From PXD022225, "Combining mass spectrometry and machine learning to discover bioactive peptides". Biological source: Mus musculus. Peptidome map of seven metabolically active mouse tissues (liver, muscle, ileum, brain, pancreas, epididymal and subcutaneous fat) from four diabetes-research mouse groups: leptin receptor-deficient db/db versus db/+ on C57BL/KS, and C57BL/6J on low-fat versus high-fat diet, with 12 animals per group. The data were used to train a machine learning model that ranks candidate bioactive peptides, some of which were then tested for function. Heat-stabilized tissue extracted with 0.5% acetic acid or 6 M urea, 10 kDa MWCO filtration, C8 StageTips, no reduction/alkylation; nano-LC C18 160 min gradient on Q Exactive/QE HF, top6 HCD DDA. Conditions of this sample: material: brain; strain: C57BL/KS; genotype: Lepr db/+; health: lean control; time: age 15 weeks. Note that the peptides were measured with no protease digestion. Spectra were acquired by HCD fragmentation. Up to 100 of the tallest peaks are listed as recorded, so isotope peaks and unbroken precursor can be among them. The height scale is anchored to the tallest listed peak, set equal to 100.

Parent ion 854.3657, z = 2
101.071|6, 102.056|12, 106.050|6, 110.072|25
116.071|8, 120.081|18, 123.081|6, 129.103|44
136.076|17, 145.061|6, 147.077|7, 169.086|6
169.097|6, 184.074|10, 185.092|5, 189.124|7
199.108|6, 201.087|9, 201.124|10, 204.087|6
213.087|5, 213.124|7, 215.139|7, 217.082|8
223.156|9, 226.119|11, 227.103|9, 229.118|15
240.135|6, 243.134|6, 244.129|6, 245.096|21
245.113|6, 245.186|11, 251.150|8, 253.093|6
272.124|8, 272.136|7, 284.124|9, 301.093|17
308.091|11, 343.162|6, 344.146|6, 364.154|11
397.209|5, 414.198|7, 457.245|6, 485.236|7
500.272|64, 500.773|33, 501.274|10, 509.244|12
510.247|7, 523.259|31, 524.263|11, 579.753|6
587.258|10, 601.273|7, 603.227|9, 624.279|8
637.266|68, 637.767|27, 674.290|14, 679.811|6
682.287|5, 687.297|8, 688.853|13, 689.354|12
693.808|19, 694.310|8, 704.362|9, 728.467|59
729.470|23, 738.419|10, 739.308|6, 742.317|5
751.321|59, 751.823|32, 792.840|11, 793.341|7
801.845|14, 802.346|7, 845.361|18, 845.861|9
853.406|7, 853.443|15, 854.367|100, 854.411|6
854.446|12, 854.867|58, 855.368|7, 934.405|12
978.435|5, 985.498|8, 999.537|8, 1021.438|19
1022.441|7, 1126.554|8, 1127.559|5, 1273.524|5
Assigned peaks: 106.050 = y1 +S, 687.297 = y6, 272.136 = b2 +RD, 587.258 = b4 +WE, 674.290 = b5 +S, 934.405 = b7 +PY, 1021.438 = b8 +S, 579.753 = b9^2+ +H, 1273.524 = b10 +D, 637.266 = b10^2+, 693.808 = b11^2+ +L, 751.321 = b12^2+ +D, 801.845 = b13^2+ +T, 742.317 = b12-H2O^2+, 792.840 = b13-H2O^2+, 845.361 = precursor-H2O^2+, 854.367 = precursor^2+, 344.146 = DLD internal, 102.056 = imm. E, 110.072 = imm. H, 136.076 = imm. Y, 637.767 = b10^2+ isotope, 694.310 = b11^2+ isotope, 751.823 = b12^2+ isotope, 793.341 = b13-H2O^2+ isotope, 802.346 = b13^2+ isotope, 845.861 = precursor-H2O^2+ isotope, 854.867 = precursor^2+ isotope, 855.368 = precursor^2+ 2nd isotope, 1022.441 = b8 isotope
Putative peptide: RDWESPYSHDLDTS (confidence 99%)
Elemental formula: C73H102N20O28; Theoretical neutral mass: 1706.7172 Da; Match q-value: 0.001; Measured neutral mass: 1706.717 Da; Residues whose order the peaks leave open: R1-D2, W3-E4, P6-Y7